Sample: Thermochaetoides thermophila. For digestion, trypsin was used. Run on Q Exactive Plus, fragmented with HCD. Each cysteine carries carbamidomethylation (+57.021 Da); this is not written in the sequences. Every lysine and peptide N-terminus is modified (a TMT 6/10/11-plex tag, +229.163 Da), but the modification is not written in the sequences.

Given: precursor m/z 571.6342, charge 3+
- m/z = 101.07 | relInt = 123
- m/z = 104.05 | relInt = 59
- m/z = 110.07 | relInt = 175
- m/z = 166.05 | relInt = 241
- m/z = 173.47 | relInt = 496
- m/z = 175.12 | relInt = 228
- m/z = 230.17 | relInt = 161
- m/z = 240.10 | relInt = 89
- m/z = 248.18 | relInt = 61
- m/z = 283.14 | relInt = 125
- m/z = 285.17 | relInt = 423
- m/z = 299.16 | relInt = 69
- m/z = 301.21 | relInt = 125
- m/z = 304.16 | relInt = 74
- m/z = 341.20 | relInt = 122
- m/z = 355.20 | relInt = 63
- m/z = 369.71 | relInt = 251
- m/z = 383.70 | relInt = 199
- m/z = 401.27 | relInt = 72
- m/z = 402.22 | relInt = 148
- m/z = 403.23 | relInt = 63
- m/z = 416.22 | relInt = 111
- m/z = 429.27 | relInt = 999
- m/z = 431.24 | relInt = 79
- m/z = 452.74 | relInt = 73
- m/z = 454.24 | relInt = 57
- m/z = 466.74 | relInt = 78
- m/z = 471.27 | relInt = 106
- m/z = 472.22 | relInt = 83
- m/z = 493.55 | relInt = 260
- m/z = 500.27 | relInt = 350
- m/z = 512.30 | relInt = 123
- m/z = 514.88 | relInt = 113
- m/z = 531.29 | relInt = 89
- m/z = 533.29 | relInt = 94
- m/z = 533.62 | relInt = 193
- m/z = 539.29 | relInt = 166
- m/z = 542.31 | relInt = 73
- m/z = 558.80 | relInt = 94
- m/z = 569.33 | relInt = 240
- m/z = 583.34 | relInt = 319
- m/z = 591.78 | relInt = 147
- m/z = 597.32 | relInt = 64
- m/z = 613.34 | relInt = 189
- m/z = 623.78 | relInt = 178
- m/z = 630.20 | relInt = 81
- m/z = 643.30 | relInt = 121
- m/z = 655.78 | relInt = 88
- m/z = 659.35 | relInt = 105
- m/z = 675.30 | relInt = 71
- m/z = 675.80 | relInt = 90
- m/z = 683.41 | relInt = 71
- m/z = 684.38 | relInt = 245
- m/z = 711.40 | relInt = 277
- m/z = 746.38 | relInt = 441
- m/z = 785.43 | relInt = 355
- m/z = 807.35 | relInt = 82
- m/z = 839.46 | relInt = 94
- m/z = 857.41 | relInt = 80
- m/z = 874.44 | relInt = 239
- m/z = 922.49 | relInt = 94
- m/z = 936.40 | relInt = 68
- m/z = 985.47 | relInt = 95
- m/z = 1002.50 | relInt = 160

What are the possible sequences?
AQPGQQQSQQVER
Confidence in the match: 99%

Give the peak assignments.
429.27 b2, 746.38 y6, 583.34 b4, 711.40 b5, 874.44 y7, 175.12 y1, 230.17 whole tag, 1002.50 y8, 301.21 b1, 283.14 internal QPG, 101.07 imm. Q, 659.35 y5, 985.47 y8-17, 839.46 b6, 531.29 y4, 472.22 internal QQQS, 857.41 y7-17, 304.16 y2, 401.27 a2, 683.41 a5, 403.23 y3

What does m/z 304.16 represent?
Identity of m/z 304.16: y2 - the last 2 residues (ER), charge 1+.